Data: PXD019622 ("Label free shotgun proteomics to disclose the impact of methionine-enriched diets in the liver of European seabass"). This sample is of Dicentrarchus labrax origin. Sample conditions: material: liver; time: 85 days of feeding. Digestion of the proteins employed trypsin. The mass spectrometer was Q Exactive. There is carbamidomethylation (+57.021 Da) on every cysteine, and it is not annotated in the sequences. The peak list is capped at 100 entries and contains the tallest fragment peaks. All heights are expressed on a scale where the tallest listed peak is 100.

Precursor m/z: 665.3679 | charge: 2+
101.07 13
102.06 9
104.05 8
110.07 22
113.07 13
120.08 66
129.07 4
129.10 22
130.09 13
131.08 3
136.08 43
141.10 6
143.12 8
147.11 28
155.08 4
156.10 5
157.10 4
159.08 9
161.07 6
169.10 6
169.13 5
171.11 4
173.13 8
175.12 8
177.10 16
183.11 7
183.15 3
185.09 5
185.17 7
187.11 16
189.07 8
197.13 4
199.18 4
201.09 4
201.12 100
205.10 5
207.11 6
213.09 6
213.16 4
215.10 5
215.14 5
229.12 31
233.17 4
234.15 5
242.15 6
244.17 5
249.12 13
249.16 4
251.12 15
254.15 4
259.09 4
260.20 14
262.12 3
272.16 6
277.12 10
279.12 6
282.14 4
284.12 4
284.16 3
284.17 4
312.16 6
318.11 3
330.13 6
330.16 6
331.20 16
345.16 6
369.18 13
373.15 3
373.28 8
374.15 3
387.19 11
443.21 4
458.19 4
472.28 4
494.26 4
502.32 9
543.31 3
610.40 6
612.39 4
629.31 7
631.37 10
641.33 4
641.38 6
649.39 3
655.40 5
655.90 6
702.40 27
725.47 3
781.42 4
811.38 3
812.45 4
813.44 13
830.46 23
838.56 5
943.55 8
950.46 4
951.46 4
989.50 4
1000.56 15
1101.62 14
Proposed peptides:
1. DITGLQAEEILK - very strong
Modified residues: none; Chemical formula: C58H100N14O21; Calculated mass: 1328.7187 Da; Matched intensity: 45%; Backbone bonds with an ion: 10 of 11; Source protein: Tyrosine-protein phosphatase non-receptor type (ptpn6, A0A8C4F0C7); Residues: 8-19; Species: Dicentrarchus labrax; Precursor neutral mass: 1328.721 Da
Annotation: a2+ (201.12), b2+ (229.12), y1+ (147.11), y6+ (702.40), y7+ (830.46), y1-H2O+ (129.10), y9+ (1000.56), y10+ (1101.62), y2+ (260.20), y7-NH3+ (813.44), y1-NH3+ (130.09), Q immonium (101.07), b4-H2O+ (369.18), b4+ (387.19), y5+ (631.37), y4+ (502.32), E immonium (102.06), y3+ (373.28), y8+ (943.55), b3-H2O+ (312.16), AEE internal (330.13), ITG internal (272.16), b3+ (330.16), ITG-H2O internal (254.15), y7-H2O+ (812.45), QAEE internal (458.19), y8++ (472.28), AEEI internal (443.21), b8-NH3+ (811.38)